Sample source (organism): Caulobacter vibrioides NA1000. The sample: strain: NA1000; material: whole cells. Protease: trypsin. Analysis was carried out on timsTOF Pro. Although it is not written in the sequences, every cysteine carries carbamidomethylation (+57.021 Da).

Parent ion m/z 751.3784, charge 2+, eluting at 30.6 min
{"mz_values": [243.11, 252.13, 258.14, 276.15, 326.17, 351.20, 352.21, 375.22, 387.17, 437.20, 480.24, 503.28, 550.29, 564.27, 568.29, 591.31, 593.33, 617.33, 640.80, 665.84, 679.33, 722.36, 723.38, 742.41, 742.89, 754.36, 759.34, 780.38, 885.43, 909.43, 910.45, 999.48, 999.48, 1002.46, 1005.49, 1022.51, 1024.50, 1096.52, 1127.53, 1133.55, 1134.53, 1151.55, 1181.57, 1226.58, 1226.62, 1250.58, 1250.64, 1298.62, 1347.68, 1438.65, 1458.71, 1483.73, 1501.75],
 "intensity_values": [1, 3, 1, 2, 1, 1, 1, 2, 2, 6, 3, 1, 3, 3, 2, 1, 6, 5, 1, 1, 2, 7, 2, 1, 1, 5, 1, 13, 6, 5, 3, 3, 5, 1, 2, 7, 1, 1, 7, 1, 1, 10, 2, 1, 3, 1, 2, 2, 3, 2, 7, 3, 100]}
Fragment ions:
276.15  y2
375.22  y3
503.28  y4
617.33  y5
780.38  y6
909.43  y7
1022.51  y8
1151.55  y9
1250.64  y10
1347.68  y11
252.13  b3
351.20  b4
480.24  b5
593.33  b6
722.36  b7
885.43  b8
999.48  b9
1127.53  b10
1226.62  b11
258.14  y2-H2O
1005.49  y8-NH3
1133.55  y9-H2O
1134.53  y9-NH3
665.84  y11-NH3++
1501.75  parent
326.17  int(PVE)
Shortlist:
1. AT[Dehydrated]PVELEYNQVEK 0.85
2. none of these 0.15
Mods: dehydration on T2; Elemental formula: C67H104N16O23; Monoisotopic mass: 1500.7460 Da; Mass error: -2.5 ppm; Protein match: Transcription termination/antitermination protein NusG (nusG, A0A0H3CCY8); Taxon: Caulobacter vibrioides; Precursor neutral mass: 1500.742 Da; Residues whose order the peaks leave open: A1-T2, E12-K13